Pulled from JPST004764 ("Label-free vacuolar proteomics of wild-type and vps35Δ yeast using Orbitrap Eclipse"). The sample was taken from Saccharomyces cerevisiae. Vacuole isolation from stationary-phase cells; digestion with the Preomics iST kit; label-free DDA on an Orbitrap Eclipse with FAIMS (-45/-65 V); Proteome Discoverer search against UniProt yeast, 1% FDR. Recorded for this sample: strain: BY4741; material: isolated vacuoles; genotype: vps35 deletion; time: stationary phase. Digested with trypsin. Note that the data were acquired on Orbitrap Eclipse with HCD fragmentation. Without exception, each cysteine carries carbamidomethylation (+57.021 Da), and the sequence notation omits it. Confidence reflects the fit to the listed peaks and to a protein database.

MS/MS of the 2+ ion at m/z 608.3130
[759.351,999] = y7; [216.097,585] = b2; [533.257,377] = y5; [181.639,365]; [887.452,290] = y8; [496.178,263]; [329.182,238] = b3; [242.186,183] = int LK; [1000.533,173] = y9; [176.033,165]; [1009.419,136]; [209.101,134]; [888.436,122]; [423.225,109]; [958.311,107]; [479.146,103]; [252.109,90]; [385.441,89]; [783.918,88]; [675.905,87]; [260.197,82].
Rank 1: SQLKPEPSSDK [0.90]
PTMs: none
Elemental formula: C51H86N14O20
Calculated mass: 1214.6143 Da
Mass error: -2.3 ppm
Explained intensity: 59%
Bond coverage: 4 of 10
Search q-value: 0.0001
Observed mass: 1214.611 Da
Residues the ladder does not order: S1-Q2, P5-E6, P7-K11